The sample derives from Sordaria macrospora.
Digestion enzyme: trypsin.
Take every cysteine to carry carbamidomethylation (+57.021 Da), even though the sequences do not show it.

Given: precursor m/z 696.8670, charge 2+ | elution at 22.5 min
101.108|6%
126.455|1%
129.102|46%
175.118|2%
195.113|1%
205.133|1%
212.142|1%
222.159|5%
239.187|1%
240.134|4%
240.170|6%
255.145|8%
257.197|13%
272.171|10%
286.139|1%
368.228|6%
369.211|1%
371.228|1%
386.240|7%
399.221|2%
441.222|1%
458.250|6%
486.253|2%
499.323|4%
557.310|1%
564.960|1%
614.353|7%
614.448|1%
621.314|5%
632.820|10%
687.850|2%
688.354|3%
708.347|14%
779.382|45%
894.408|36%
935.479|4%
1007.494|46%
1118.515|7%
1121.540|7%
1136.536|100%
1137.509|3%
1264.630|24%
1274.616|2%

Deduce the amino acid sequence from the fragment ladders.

From precursor m/z 696.8670 and charge 2+, the neutral mass comes to 1391.719 Da.

The y series is read from the C-terminus and starts from water plus a proton (19.018):
y1 175.118: +156.100 = R
y2 272.171: +97.053 = P
y3 458.250: +186.079 = W
y4 621.314: +163.064 = Y
y5 708.347: +87.033 = S
y6 779.382: +71.035 = A
y7 894.408: +115.026 = D
y8 1007.494: +113.086 = L/I
y9 1136.536: +129.042 = E
y10 1264.630: +128.094 = K
Between the last y ion and the whole peptide (MH+): 128.10 = K

Reading the b ions from the N-terminus, with a proton (1.007) as the start:
b2 257.197: +256.190 = a gap consistent with K + K
b3 386.240: +129.043 = E
b4 499.323: +113.083 = L/I
b5 614.353: +115.030 = D
b(n) 935.479: +321.126 = a gap, not read here
End of the b ladder to MH+ - H2O: 439.24 = a gap, not read here

Answer: the peptide is KKELDASYWPR, with calculated mass 1391.720 Da. The ladders do not distinguish L from I.

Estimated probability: 0.99
Assigned peaks: 101.108 = a(1), 175.118 = y(1), 239.187 = b(2)-H2O, 240.170 = b(2)-NH3, 255.145 = y(2)-NH3, 257.197 = b(2), 272.171 = y(2), 368.228 = b(3)-H2O, 369.211 = b(3)-NH3, 371.228 = internal KEL, 386.240 = b(3), 441.222 = y(3)-NH3, 458.250 = y(3), 486.253 = internal KELD, 499.323 = b(4), 614.353 = b(5), 621.314 = y(4), 632.820 = y(10)^2, 688.354 = parent-NH3^2, 708.347 = y(5), 779.382 = y(6), 894.408 = y(7), 935.479 = b(8), 1007.494 = y(8), 1118.515 = y(9)-H2O, 1136.536 = y(9), 1264.630 = y(10)